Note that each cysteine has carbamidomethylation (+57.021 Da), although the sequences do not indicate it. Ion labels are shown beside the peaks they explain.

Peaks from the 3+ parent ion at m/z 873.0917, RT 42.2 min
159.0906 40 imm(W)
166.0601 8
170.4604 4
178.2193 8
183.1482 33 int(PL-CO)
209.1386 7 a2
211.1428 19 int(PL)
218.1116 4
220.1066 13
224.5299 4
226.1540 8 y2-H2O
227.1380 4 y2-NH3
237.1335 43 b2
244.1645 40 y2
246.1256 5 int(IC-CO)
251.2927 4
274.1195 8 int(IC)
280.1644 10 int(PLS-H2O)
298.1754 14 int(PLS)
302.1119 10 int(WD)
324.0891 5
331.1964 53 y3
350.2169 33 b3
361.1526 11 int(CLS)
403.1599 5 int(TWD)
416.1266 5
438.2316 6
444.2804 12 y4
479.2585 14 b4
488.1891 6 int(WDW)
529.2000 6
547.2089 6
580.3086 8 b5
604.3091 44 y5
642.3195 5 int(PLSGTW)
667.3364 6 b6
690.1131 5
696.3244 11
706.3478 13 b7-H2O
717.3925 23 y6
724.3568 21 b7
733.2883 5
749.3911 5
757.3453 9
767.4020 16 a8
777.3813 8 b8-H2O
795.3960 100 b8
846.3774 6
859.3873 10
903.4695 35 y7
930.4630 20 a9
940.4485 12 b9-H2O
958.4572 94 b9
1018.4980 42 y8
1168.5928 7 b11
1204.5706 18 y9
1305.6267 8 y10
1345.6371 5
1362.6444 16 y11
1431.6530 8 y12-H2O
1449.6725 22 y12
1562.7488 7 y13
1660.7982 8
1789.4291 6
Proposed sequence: VHIETSGAYPLSGTWDWICLSPK, 0.99
Calculated mass: 2616.2683 Da
Precursor error: -5.7 ppm
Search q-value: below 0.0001
Taxon: Flavobacterium johnsoniae
Neutral mass: 2616.253 Da
Order not fixed by the main ion series: V1-H2, P22-K23

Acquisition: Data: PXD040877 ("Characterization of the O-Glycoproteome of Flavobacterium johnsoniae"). organism=Flavobacterium johnsoniae UW101. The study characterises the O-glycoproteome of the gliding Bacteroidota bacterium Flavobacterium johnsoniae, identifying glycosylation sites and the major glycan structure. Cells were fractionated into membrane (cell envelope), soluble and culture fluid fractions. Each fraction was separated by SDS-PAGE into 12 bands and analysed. Conditions of this sample: strain: UW101; material: soluble fraction; extract: SDS-PAGE gel bands, trypsin digest. The enzyme used for digestion was trypsin. The instrument in this experiment was Orbitrap Fusion Lumos.